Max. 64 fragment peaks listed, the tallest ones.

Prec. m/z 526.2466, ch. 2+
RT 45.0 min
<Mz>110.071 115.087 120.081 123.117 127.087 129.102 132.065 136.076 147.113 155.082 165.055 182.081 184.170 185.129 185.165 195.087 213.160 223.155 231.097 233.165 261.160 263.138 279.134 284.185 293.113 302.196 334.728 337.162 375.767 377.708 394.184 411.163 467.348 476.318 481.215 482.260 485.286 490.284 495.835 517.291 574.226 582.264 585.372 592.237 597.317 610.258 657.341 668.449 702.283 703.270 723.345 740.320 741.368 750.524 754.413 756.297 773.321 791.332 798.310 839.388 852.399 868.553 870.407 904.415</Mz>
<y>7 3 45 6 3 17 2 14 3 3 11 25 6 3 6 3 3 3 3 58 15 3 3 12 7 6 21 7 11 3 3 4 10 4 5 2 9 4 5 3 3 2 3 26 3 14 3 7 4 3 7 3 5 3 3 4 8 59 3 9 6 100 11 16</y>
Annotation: 110.071 -> imm(H), 120.081 -> imm(F), 136.076 -> imm(Y), 182.081 -> y1, 185.129 -> internal-LA, 195.087 -> internal-HG, 233.165 -> a2, 261.160 -> b2, 293.113 -> y2-18, 337.162 -> internal-AQH, 394.184 -> internal-AQHG, 411.163 -> internal-HGSE, 574.226 -> y5-18, 592.237 -> y5, 597.317 -> b5, 702.283 -> y6-18, 703.270 -> y6-17, 741.368 -> b7, 773.321 -> y7-18, 791.332 -> y7, 852.399 -> b8-18, 870.407 -> b8, 904.415 -> y8
Assignment: FLAQHGSEY (prob. 99%)
Mods: none
Molecular formula: C48H66N12O15
Calculated monoisotopic mass: 1050.4771 Da
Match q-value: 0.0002
Measured neutral mass: 1050.479 Da
Order taken from the database: A3-Q4, G6-S7

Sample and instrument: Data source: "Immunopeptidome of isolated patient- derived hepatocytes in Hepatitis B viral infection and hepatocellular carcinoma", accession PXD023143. Species sampled: Homo sapiens. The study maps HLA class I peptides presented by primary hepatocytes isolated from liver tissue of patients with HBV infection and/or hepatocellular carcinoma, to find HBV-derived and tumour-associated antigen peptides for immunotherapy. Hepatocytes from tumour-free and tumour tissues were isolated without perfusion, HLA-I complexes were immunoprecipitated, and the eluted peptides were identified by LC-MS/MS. Sample conditions: extract: HLA-I bound peptides (immunoprecipitation). The samples were not digested with a protease. The mass spectrometer used was Orbitrap Fusion Lumos, with HCD as the fragmentation method.